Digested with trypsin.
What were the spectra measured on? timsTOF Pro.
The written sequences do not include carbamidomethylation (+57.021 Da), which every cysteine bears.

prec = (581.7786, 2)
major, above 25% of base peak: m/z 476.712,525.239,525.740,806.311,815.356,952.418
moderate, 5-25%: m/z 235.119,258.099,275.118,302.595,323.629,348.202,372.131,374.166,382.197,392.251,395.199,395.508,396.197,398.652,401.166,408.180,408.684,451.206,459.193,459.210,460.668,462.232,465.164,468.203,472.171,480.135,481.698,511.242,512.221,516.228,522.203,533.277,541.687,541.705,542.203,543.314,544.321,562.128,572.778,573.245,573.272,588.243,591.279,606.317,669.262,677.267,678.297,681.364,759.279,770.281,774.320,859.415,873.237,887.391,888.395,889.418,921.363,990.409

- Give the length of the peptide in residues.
  Length: 9 residues.

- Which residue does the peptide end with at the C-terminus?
  K (lysine).

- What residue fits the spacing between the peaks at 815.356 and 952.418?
  The observed gap, 137.062, agrees with the residue mass of histidine (H), 137.059.

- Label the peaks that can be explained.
  235.12 → internal-PH
348.20 → b3
408.18 → y6^2
462.23 → y3
468.20 → y7-NH3^2
476.71 → y7^2
516.23 → y8-H2O^2
525.24 → y8^2
525.74 → y8^2 iso1
572.78 → parent-H2O^2
573.27 → parent-NH3^2
588.24 → internal-PHHSE
591.28 → y4
678.30 → y5
774.32 → internal-PHHSEW
815.36 → y6
859.42 → a7
887.39 → b7
952.42 → y7

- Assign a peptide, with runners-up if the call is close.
  IPHHSEWEK (near certain)